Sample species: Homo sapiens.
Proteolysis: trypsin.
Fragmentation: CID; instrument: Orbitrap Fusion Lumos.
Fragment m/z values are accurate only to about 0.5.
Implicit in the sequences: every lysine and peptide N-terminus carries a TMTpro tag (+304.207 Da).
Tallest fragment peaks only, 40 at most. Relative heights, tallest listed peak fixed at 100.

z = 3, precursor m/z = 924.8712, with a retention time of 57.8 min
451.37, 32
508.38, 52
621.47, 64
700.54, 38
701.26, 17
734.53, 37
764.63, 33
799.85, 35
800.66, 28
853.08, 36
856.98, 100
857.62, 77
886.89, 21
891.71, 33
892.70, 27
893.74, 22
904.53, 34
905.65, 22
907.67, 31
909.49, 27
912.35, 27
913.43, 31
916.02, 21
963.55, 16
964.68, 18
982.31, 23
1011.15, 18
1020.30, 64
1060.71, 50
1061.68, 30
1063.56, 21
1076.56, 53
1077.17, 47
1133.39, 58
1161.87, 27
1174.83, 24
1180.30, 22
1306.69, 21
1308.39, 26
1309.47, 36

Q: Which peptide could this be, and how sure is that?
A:
#1 KEAVTFDQANPTQILGK [very strong, 99%]

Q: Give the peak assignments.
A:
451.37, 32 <y1>
508.38, 52 <y2>
621.47, 64 <y3>
700.54, 38 <b7^2>
701.26, 17 <?>
734.53, 37 <y4>
764.63, 33 <b8^2>
799.85, 35 <b9^2>
800.66, 28 <?>
853.08, 36 <?>
856.98, 100 <b10^2>
857.62, 77 <?>
886.89, 21 <?>
891.71, 33 <?>
892.70, 27 <?>
893.74, 22 <?>
904.53, 34 <?>
905.65, 22 <?>
907.67, 31 <?>
909.49, 27 <y14-H2O^2 or a3>
912.35, 27 <?>
913.43, 31 <?>
916.02, 21 <?>
963.55, 16 <y6>
964.68, 18 <?>
982.31, 23 <?>
1011.15, 18 <b13-H2O^2>
1020.30, 64 <b13^2>
1060.71, 50 <y7>
1061.68, 30 <y7 M+1>
1063.56, 21 <?>
1076.56, 53 <b14^2>
1077.17, 47 <?>
1133.39, 58 <b15^2>
1161.87, 27 <b16^2>
1174.83, 24 <y8>
1180.30, 22 <?>
1306.69, 21 <?>
1308.39, 26 <?>
1309.47, 36 <?>

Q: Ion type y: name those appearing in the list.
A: y1, y2, y3, y4, y6, y7 and y8.